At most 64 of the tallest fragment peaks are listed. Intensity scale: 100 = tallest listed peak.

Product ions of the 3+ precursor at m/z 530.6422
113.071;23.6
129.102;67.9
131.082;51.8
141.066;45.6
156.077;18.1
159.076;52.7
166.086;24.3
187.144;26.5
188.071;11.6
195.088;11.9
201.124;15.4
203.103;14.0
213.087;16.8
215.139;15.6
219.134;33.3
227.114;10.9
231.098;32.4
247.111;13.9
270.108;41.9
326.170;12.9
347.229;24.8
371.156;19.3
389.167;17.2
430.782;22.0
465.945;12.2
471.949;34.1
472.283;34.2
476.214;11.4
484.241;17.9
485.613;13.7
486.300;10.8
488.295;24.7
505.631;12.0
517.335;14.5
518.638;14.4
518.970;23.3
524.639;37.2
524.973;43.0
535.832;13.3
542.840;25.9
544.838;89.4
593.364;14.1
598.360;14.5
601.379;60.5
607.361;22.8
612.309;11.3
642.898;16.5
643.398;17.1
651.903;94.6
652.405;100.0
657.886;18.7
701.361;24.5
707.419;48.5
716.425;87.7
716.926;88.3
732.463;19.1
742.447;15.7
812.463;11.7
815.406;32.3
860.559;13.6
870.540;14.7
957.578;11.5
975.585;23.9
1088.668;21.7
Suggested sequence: GTETIIDKSKAVKTV, probability 0.99
Formula: C69H124N18O24 | Calculated mass: 1588.9036 Da | Precursor mass error: +0.7 ppm | Share of listed intensity explained: 68% | Protein: Hydroxymethylglutaryl-CoA synthase, mitochondrial (HMGCS2, P54868) | Position in protein: 130-144 | Residues the ladder does not order: G1-T2, S9-K10, A11-V12, T14-V15
Marked peaks:
113.071;23.6 <?>
129.102;67.9 <?>
131.082;51.8 <a2+>
141.066;45.6 <b2-H2O+>
156.077;18.1 <?>
159.076;52.7 <b2+>
166.086;24.3 <?>
187.144;26.5 <?>
188.071;11.6 <?>
195.088;11.9 <?>
201.124;15.4 <y2-H2O+>
203.103;14.0 <int(TE-CO)>
213.087;16.8 <int(TE-H2O)>
215.139;15.6 <y4-NH3++>
219.134;33.3 <y2+>
227.114;10.9 <?>
231.098;32.4 <int(TE)>
247.111;13.9 <?>
270.108;41.9 <b3-H2O+>
326.170;12.9 <?>
347.229;24.8 <y3+>
371.156;19.3 <b4-H2O+>
389.167;17.2 <b4+>
430.782;22.0 <y8++>
465.945;12.2 <?>
471.949;34.1 <?>
472.283;34.2 <?>
476.214;11.4 <?>
484.241;17.9 <b5-H2O+>
485.613;13.7 <?>
486.300;10.8 <?>
488.295;24.7 <y9++>
505.631;12.0 <?>
517.335;14.5 <y5+>
518.638;14.4 <?>
518.970;23.3 <?>
524.639;37.2 <prec-H2O+++>
524.973;43.0 <prec-H2O+++ 13C>
535.832;13.3 <y10-H2O++>
542.840;25.9 <?>
544.838;89.4 <y10++>
593.364;14.1 <?>
598.360;14.5 <?>
601.379;60.5 <y11++>
607.361;22.8 <?>
612.309;11.3 <?>
642.898;16.5 <y12-H2O++>
643.398;17.1 <y12-H2O++ 13C>
651.903;94.6 <y12++>
652.405;100.0 <y12++ 13C>
657.886;18.7 <?>
701.361;24.5 <?>
707.419;48.5 <y13-H2O++>
716.425;87.7 <y13++>
716.926;88.3 <y13++ 13C>
732.463;19.1 <y7+>
742.447;15.7 <?>
812.463;11.7 <?>
815.406;32.3 <?>
860.559;13.6 <y8+>
870.540;14.7 <?>
957.578;11.5 <y9-H2O+>
975.585;23.9 <y9+>
1088.668;21.7 <y10+>

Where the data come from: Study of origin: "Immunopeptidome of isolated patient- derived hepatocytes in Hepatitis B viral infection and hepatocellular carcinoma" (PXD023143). The sample comes from Homo sapiens. Conditions of this sample: extract: HLA-I bound peptides (immunoprecipitation). Peptides analyzed as is, no protease digest. Which instrument and fragmentation? Orbitrap Fusion Lumos and HCD.